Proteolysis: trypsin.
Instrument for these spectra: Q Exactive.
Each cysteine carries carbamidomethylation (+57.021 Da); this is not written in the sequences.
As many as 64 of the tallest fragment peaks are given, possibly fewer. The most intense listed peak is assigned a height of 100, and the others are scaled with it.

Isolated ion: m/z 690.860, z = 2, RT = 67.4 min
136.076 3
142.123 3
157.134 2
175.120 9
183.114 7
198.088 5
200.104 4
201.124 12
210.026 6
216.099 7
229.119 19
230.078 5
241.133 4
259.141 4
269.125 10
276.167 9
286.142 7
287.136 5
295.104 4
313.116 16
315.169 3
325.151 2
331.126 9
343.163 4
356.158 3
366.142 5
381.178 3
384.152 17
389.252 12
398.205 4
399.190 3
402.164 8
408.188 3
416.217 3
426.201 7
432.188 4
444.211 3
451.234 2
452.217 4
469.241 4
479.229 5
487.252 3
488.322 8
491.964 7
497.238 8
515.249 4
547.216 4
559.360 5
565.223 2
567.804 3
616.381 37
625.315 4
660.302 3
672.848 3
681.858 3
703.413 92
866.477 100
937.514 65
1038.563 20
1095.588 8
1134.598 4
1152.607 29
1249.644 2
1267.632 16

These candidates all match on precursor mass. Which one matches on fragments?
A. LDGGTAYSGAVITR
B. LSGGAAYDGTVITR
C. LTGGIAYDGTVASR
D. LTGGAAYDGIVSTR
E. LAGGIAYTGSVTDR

A fits best.

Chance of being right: 0.99
Marked peaks: 136.076 is imm(Y) | 175.120 is y1 | 198.088 is internal-GGT-H2O | 201.124 is a2 | 216.099 is internal-GGT | 229.119 is b2 | 230.078 is internal-DGG | 259.141 is y2-NH3 | 276.167 is y2 | 286.142 is b3 | 287.136 is internal-GGTA | 315.169 is a4 | 325.151 is b4-H2O | 331.126 is internal-DGGT | 343.163 is b4 | 389.252 is y3 | 416.217 is a5 | 426.201 is b5-H2O | 444.211 is b5 | 487.252 is a6 | 488.322 is y4 | 497.238 is b6-H2O | 515.249 is b6 | 559.360 is y5 | 567.804 is y12-H2O++ | 616.381 is y6 | 625.315 is y13-H2O++ | 660.302 is b7-H2O | 681.858 is parent-H2O++ | 703.413 is y7 | 866.477 is y8 | 937.514 is y9 | 1038.563 is y10 | 1095.588 is y11 | 1134.598 is y12-H2O | 1152.607 is y12 | 1267.632 is y13